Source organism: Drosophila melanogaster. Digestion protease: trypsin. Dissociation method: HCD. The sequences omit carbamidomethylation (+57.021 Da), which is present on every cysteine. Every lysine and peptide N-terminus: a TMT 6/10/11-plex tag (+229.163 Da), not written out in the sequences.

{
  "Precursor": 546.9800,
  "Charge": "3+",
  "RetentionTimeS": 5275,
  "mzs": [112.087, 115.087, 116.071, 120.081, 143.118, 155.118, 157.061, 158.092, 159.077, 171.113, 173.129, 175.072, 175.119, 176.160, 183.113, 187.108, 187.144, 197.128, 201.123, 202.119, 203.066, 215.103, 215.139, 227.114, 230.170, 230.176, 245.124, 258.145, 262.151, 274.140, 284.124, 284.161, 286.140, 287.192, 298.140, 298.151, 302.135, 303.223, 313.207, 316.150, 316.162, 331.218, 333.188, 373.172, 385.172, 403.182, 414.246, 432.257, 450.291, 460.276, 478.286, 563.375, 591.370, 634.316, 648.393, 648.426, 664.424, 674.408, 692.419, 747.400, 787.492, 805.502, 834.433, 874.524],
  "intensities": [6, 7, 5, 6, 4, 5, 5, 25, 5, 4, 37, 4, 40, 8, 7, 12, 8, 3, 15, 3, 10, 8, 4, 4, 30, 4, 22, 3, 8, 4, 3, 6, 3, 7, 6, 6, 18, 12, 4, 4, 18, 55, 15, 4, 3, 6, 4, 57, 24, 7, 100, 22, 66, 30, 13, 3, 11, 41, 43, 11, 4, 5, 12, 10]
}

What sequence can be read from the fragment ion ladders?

Precursor: m/z 546.9800; charge: 3+; neutral mass: 1637.918 Da.

y ions, from the C-terminus, starting at water plus a proton (19.018):
y1 175.119: +156.101 = R
y2 262.151: +87.032 = S
y3 333.188: +71.037 = A
y4 432.257: +99.069 = V
y6 634.316: +202.059 = a gap consistent with A + M, or D + S
y7 747.400: +113.084 = L/I
y8 834.433: +87.033 = S
How far from the last y ion to MH+? 804.49 = an open gap

b series from the N-terminal end, starting value H+ (1.007):
b1 331.218: +330.211 = T with the terminal +229.16
b2 478.286: +147.068 = F
b3 591.370: +113.084 = L/I
b4 692.419: +101.049 = T
b5 805.502: +113.083 = L/I

Sequence with mass gaps: TFLTLSL[202.059 Da]VASR. Mass does not tell L from I, so L stands for either.

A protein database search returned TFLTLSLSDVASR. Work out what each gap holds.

SD weighs 202.059, for the gap of 202.059.
The whole peptide comes to 1637.919 Da, against 1637.918 measured.

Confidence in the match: firm, 99%
Annotated peaks: 175.119 is y1; 262.151 is y2; 333.188 is y3; 432.257 is y4; 634.316 is y6; 747.400 is y7; 834.433 is y8; 331.218 is b1; 478.286 is b2; 591.370 is b3; 692.419 is b4; 805.502 is b5; 158.092 is y1-17; 245.124 is y2-17; 316.162 is y3-17; 414.246 is y4-18; 460.276 is b2-18; 674.408 is b4-18; 787.492 is b5-18; 874.524 is b6-18; 303.223 is a1; 450.291 is a2; 563.375 is a3; 664.424 is a4; 143.118 is int. VA-28; 159.077 is int. AS; 171.113 is int. VA; 173.129 is int. LS-28; 175.072 is int. SD-28; 183.113 is int. LS-18; 187.108 is int. DV-28; 187.144 is int. LT-28; 197.128 is int. LT-18; 201.123 is int. LS; 203.066 is int. SD; 215.103 is int. DV; 215.139 is int. LT; 258.145 is int. VAS; 284.124 is int. SDV-18; 286.140 is int. DVA; 298.140 is int. LSD-18; 302.135 is int. SDV; 316.150 is int. LSD; 373.172 is int. SDVA; 403.182 is int. SLSD; 112.087 is imm. R-17; 120.081 is imm. F; 230.170 is whole tag